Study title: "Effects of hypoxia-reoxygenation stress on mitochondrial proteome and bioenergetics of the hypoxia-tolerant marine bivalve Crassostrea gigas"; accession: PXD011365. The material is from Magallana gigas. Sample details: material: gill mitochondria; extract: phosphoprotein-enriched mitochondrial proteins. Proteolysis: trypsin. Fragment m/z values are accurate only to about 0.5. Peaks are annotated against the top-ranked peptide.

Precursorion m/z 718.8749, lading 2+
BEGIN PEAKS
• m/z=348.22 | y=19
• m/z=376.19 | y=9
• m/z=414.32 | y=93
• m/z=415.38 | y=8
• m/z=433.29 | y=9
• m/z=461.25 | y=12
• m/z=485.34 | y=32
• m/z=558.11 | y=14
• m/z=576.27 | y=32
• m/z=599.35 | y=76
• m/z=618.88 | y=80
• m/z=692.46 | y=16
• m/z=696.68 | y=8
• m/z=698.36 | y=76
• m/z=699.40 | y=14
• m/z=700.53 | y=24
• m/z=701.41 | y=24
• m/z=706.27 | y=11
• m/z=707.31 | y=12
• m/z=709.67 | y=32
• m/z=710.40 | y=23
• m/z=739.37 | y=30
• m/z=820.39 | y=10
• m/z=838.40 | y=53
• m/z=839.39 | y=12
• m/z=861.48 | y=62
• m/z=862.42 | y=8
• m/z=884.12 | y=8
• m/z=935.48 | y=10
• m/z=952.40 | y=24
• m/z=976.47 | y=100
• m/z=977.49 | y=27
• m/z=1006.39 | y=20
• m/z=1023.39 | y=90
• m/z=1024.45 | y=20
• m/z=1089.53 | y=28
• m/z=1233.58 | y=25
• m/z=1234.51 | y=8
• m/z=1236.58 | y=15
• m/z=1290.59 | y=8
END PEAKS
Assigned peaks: 348.22 -> b3, 414.32 -> y4, 415.38 -> y4 isotope, 433.29 -> a4, 461.25 -> b4, 485.34 -> y5, 558.11 -> b5-H2O, 576.27 -> b5, 599.35 -> y6, 618.88 -> y11 2+, 698.36 -> y7, 699.40 -> y7 isotope, 709.67 -> parent-H2O 2+, 739.37 -> b6, 820.39 -> b7-H2O, 838.40 -> b7, 839.39 -> b7 isotope, 861.48 -> y8, 862.42 -> y8 isotope, 935.48 -> b8-NH3, 952.40 -> b8, 976.47 -> y9, 977.49 -> y9 isotope, 1006.39 -> b9-NH3, 1023.39 -> b9, 1024.45 -> b9 isotope, 1089.53 -> y10, 1233.58 -> b11, 1234.51 -> b11 isotope, 1236.58 -> y11, 1290.59 -> b12
Best hit: AEFLDYVNAPIGK
Est. probability: 99%
Not ruled out: -
PTMs: none; Error: +0.4 ppm; Cleavages seen: 10 of 12; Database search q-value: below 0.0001; Residues whose order the peaks leave open: A1-E2, P10-I11